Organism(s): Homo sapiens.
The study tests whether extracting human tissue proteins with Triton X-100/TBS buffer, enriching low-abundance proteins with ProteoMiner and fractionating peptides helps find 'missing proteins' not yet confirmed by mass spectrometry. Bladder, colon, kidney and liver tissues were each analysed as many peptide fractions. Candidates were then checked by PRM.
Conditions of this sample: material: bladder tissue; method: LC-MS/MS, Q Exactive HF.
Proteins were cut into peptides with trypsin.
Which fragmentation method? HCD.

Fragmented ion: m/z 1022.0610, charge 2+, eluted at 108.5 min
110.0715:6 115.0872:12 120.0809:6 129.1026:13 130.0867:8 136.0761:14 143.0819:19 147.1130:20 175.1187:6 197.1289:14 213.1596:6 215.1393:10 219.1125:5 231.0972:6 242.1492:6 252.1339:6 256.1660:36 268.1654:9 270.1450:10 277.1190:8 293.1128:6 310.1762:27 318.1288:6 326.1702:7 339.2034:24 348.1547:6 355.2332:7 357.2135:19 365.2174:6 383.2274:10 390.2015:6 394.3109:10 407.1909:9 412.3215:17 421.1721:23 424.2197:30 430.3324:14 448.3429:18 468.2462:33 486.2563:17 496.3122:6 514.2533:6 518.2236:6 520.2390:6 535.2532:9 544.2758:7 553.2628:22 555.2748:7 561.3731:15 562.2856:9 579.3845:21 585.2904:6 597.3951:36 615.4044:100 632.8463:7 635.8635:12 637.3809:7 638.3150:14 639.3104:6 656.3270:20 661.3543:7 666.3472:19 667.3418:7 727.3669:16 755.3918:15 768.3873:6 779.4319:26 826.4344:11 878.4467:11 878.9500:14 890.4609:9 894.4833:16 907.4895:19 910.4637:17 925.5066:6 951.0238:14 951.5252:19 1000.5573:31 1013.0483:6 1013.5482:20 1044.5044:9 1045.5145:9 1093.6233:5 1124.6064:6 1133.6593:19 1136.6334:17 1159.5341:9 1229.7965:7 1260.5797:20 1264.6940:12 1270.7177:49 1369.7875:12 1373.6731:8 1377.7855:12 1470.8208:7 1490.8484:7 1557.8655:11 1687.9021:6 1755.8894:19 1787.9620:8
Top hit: (+43.01)-VITESTVHLIQLLENYK
Reliability: near certain
Modified residues: carbamylation on the N-terminus | Chemical formula: C92H151N23O29 | Calculated mass: 2042.1048 Da | Backbone bonds with an ion: 15 of 16 | Measured neutral mass: 2042.107 Da
Peak annotations: 110.0715 [imm. H], 115.0872 [a1], 129.1026 [y1-18], 130.0867 [y1-17], 136.0761 [imm. Y], 143.0819 [b1], 147.1130 [y1], 197.1289 [internal-IT-18], 215.1393 [internal-IT], 231.0972 [internal-TE], 242.1492 [internal-IQ], 256.1660 [b2], 310.1762 [y2], 318.1288 [internal-TES], 339.2034 [b3-18], 355.2332 [internal-LIQ], 357.2135 [b3], 407.1909 [y3-17], 424.2197 [y3], 468.2462 [b4-18], 486.2563 [b4], 520.2390 [internal-LENY], 535.2532 [y4-18], 553.2628 [y4], 555.2748 [b5-18], 632.8463 [b11^2+], 635.8635 [y10^2+], 656.3270 [b6-18], 666.3472 [y5], 755.3918 [b7-18], 779.4319 [y6], 890.4609 [y7-17], 894.4833 [y15^2+], 907.4895 [y7], 910.4637 [b8], 951.0238 [y16^2+], 951.5252 [y16^2+ 13C], 1013.0483 [precursor-18^2+], 1013.5482 [precursor-17^2+], 1133.6593 [y9], 1136.6334 [b10], 1264.6940 [b11], 1270.7177 [y10], 1369.7875 [y11], 1377.7855 [b12], 1470.8208 [y12], 1490.8484 [b13], 1557.8655 [y13], 1787.9620 [y15]